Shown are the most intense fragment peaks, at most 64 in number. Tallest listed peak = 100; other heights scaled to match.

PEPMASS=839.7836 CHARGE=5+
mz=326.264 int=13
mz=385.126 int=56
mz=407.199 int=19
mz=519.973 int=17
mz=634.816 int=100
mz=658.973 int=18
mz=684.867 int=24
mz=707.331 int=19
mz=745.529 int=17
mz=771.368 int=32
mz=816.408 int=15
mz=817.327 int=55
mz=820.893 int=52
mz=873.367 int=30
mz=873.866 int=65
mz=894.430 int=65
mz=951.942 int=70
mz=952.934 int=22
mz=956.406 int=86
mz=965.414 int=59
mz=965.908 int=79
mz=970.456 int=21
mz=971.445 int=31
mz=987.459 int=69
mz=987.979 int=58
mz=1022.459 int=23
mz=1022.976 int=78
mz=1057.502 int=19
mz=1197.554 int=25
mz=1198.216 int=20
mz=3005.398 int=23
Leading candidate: [Acetyl]-SHC[Carbamidomethyl]IAEVENDEMPADLPSLAADFVESKDVC[Carbamidomethyl]KNYAEAK [toss-up, 60%]; or anything else [toss-up, 40%]
Measured neutral mass: 4193.882 Da
Assigned peaks: 1197.554 (y10), 771.368 (y13++), 820.893 (y14++), 894.430 (y15++), 951.942 (y16++), 987.459 (y17++), 1022.976 (y18++)

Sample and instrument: Organism: Homo sapiens. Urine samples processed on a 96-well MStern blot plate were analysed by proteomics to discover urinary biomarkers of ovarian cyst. Proteolytic enzyme: trypsin. Fragmentation mode: HCD.